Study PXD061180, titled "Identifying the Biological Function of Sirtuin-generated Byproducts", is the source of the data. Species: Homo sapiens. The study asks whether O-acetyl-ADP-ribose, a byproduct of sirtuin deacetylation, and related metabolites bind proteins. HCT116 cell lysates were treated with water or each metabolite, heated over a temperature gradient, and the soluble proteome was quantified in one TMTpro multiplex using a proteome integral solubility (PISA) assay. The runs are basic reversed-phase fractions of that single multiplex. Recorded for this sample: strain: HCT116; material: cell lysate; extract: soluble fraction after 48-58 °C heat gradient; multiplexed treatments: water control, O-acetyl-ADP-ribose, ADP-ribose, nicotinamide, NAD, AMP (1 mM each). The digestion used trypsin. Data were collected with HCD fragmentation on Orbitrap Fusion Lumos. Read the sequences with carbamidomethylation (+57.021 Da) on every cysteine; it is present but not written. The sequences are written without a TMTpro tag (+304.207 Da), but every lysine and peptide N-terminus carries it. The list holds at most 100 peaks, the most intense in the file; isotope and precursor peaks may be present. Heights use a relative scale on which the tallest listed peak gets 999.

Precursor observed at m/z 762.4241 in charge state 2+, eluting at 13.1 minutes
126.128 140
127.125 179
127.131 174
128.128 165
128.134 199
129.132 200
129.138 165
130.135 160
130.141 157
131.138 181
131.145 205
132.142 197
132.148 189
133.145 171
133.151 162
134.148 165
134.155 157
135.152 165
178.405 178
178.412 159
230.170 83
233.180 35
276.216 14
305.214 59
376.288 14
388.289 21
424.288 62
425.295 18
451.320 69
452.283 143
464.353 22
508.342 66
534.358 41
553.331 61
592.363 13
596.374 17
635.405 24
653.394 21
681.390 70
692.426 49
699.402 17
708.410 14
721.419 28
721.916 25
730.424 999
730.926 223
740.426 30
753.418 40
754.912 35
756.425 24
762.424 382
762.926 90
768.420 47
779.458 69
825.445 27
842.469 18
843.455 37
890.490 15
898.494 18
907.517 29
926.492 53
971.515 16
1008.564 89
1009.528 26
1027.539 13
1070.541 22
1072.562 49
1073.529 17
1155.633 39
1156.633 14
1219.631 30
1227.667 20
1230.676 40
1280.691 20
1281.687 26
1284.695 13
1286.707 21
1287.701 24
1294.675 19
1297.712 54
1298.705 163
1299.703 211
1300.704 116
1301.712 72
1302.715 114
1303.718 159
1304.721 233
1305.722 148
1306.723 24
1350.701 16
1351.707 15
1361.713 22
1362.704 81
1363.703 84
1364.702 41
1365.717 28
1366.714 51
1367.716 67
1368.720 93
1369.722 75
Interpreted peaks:
451.320,y1 +K
699.402,y3 +TM(ox)
756.425,y4 +G
843.455,y5 +S
971.515,y6 +Q
1072.562,y7 +T
452.283,b1 +F
553.331,b2 +T
681.390,b3 +Q
768.420,b4 +S
825.445,b5 +G
926.492,b6 +T
1073.529,b7 +M(ox)
534.358,y2-CH4SO
635.405,y3-CH4SO
692.426,y4-CH4SO
779.458,y5-CH4SO
907.517,y6-CH4SO
1008.564,y7-CH4SO
1009.528,b7-CH4SO
424.288,a1
653.394,a3
740.426,a4
898.494,a6
730.424,precursor-CH4SO++
753.418,precursor-H2O++
762.424,precursor++
305.214,intact tag
126.128,reporter
127.125,reporter
127.131,reporter
128.128,reporter
128.134,reporter
129.132,reporter
129.138,reporter
130.135,reporter
130.141,reporter
131.138,reporter
131.145,reporter
132.142,reporter
132.148,reporter
133.145,reporter
133.151,reporter
134.148,reporter
134.155,reporter
135.152,reporter
425.295,a1 isotope
730.926,precursor-CH4SO++ isotope
762.926,precursor++ isotope
Candidates:
* FTQSGTM(ox)K [0.99]
Modified residues: oxidation on M7; Theoretical neutral mass: 1522.8311 Da; Error: +1.7 ppm; Share of listed intensity explained: 67%; Order not fixed by the main ion series: none